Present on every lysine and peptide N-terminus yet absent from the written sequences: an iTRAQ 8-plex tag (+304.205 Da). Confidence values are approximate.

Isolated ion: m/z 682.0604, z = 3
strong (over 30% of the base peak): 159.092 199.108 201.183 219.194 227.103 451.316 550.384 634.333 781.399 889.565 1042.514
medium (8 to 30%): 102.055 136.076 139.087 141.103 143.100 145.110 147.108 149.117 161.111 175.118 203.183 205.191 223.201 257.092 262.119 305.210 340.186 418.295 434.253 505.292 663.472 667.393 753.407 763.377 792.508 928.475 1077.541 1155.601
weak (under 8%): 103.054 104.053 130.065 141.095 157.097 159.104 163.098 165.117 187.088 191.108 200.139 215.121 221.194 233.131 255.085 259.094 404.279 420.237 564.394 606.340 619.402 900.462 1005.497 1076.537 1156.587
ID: EAEFFNLPELVK (90%)
Modifications: only the fixed ones | Elemental formula: C82[13C]14H150N20[15N]2O26 | Precursor error: +4.5 ppm | Bonds covered: 11 of 11 | Protein: Potassium channel tetramerisation domain containing 12b (A0A3Q1G2T7) | Taxon: Acanthochromis polyacanthus
Peak annotations: y1 451.32, b6 1042.51, b3 634.33, b4 781.40, y5 889.57, y2 550.38, b1 434.25, tag ion 305.21, int. LPE 340.19, y3 663.47, b5 928.48, b7 1155.60, b2 505.29, a4 753.41, y4 792.51, immonium E 102.06, a3 606.34
Likely also present: DVDEIEAWISEK (3+, m/z 681.37): y3 667.39, b4 763.38, b6 1005.50, b7 1076.54

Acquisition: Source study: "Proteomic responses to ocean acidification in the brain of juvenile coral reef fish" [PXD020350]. Taxon: Acanthochromis polyacanthus. Recorded for this sample: material: whole brain; time: juvenile, 5 weeks old; extract: protein, tryptic peptides, SCX fractionated; mixed channels: control and elevated CO2 (short-term, long-term, inter-generational) for sensitive and tolerant parental phenotypes. The digestion used trypsin. The mass spectrometer was Q Exactive HF.